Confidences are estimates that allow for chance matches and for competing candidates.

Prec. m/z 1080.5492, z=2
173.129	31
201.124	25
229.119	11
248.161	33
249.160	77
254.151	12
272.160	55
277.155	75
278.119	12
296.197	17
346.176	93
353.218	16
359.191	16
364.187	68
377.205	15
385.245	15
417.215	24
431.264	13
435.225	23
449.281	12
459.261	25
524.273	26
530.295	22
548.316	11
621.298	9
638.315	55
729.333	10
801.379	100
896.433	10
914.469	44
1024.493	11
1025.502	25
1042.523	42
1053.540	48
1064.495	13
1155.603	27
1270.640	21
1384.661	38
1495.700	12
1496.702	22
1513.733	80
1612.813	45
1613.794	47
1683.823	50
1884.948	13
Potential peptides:
1) YLSIAVENDIQIYNFETK (0.99)
PTMs: none | Error: +2.4 ppm | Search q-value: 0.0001 | Stretches of unproven order: Y1-L2, T17-K18
Peak annotations:
y(2): 248.161
y(3): 377.205
y(4): 524.273
y(5): 638.315
y(6): 801.379
y(7): 914.469
y(8): 1042.523
y(9): 1155.603
y(10): 1270.640
y(11): 1384.661
y(12): 1513.733
y(14): 1683.823
b(2): 277.155
b(3): 364.187
b(5): 548.316
y(3)-H2O: 359.191
y(5)-NH3: 621.298
y(8)-NH3: 1025.502
y(12)-H2O: 1495.700
y(12)-NH3: 1496.702
b(3)-H2O: 346.176
b(4)-H2O: 459.261
b(5)-H2O: 530.295
a(2): 249.160
int LS-CO: 173.129
int LS: 201.124
int VE: 229.119
int SIA-H2O: 254.151
int SIA: 272.160
int LSIA: 385.245

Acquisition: Sample conditions: organism: Plasmodium falciparum; strain: NF54; extract: streptavidin pull-down of biotinylated proteins; method: nanoLC-MS/MS Orbitrap Exploris 480 DDA positive mode. Protease for the digest: trypsin. Method used for fragmentation: HCD.